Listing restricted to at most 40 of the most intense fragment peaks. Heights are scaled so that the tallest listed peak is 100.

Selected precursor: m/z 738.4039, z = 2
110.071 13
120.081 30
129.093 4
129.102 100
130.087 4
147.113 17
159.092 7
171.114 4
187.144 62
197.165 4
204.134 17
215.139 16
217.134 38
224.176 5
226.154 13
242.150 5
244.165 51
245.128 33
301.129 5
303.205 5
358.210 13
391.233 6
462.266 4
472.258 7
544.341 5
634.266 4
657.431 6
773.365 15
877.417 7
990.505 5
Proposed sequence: KLPFLNWDAFPK [99%]
Elemental formula: C74H106N16O16
Matched intensity: 56%
Cleavages seen: 6 of 11
From protein: Keratinocyte differentiation-associated protein (KRTDAP, P60985)
Taxon: Homo sapiens
Ion assignments: 129.102 is y1-H2O, 244.165 is y2, 120.081 is immonium F, 147.113 is y1, 773.365 is int(PFLNWD), 226.154 is y2-H2O, 358.210 is int(LPF), 472.258 is int(PFLN), 877.417 is y7, 159.092 is immonium W, 391.233 is y3, 224.176 is b2-H2O, 990.505 is y8, 130.087 is y1-NH3, 462.266 is y4

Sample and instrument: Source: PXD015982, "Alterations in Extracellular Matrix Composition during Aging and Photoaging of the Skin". Species: Homo sapiens. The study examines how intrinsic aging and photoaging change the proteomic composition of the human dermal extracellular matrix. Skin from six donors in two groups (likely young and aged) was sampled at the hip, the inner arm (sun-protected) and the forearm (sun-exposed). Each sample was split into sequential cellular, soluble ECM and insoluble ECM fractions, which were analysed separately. Experimental condition: material: skin, inner arm (sun-protected); extract: cellular fraction (NaCl/CHAPS). The protease here was trypsin. Run on LTQ Orbitrap Velos.